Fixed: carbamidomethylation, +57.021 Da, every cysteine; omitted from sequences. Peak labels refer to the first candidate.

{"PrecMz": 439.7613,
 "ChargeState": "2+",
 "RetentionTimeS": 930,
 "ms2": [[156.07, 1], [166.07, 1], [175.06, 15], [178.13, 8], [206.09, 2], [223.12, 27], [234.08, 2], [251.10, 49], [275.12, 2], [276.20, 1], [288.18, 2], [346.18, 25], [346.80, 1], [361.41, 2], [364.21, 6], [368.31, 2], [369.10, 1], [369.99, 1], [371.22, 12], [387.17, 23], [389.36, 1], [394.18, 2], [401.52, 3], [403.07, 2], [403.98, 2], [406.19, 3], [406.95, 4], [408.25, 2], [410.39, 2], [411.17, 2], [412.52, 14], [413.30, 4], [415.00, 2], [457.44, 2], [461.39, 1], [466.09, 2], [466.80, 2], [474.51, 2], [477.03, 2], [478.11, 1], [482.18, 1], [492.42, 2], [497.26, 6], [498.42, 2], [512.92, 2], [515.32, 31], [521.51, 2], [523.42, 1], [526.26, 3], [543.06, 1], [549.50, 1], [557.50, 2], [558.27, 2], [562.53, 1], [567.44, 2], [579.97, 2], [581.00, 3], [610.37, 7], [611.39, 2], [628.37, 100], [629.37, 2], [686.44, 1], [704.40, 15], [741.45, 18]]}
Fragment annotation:
  175.06 y1 +R
  387.17 y3 +PD
  515.32 y4 +K
  628.37 y5 +L
  741.45 y6 +L
  371.22 y6++
  251.10 b2 +HL
  364.21 b3 +L
  492.42 b4 +K
  704.40 b6 +PD
  497.26 y4-H2O
  610.37 y5-H2O
  234.08 b2-NH3
  346.18 b3-H2O
  223.12 a2
  498.42 y4-H2O isotope
  629.37 y5 isotope
Top candidate: HLLKPDR (prob. 99%)
PTMs: none
Formula: C39H67N13O10
Calculated monoisotopic mass: 877.5134 Da
Explained intensity: 76%
Bonds covered: 5 of 6
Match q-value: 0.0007

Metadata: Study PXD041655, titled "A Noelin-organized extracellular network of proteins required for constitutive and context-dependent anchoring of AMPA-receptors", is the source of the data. Species listed for the study: Mus musculus and Rattus norvegicus. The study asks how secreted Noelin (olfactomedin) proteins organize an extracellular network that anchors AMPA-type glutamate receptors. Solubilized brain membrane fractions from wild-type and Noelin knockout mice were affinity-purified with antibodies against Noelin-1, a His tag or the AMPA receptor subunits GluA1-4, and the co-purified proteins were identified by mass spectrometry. Recorded for this sample: method: Orbitrap Elite, nanoLC-MS/MS, CID top-10, positive; genotype: wild type; treatment: affinity purification with anti-His-tag antibody. Digestion: trypsin. How were the ions fragmented? By CID. Low-resolution MS/MS; allow 0.5 m/z on fragment masses.